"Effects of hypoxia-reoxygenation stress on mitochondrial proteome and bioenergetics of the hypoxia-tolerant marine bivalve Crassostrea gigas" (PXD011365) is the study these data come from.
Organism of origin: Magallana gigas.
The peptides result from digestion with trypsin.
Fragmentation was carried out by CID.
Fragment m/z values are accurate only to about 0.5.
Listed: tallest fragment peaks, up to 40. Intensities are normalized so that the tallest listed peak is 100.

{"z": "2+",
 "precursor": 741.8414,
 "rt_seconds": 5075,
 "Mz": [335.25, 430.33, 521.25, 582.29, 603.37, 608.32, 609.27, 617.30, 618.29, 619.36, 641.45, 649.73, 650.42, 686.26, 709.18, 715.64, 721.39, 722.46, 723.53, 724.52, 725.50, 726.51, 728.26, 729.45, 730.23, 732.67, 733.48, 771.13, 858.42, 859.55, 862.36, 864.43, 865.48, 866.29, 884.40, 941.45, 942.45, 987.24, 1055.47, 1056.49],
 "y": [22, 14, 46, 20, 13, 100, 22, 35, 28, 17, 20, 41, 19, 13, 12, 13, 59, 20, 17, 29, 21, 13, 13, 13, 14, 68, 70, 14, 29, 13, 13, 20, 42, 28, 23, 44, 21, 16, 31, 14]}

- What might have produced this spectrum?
    LANENGYLSWC(cam)R (99%)

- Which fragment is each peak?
  335.25 [y2], 521.25 [y3], 608.32 [y4], 721.39 [y5], 884.40 [y6], 941.45 [y7], 1055.47 [y8], 649.73 [y10(2+)], 582.29 [b6-NH3], 858.42 [b8-NH3], 732.67 [precursor-H2O(2+)], 609.27 [y4 iso1], 722.46 [y5 iso1], 859.55 [b8-NH3 iso1], 942.45 [y7 iso1], 1056.49 [y8 iso1]

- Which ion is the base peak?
  m/z 608.32 is identified as y4, representing the last 4 residues (SWCR), charge 1+.

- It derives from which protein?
  Uncharacterized protein (CGI_10019815, K1Q8W0), residues 80 to 91; the same sequence is also encoded elsewhere (other genes: 1).

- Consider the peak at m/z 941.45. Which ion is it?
  The identity of the m/z 941.45 peak is y7: the last 7 residues (GYLSWCR), charge 1+.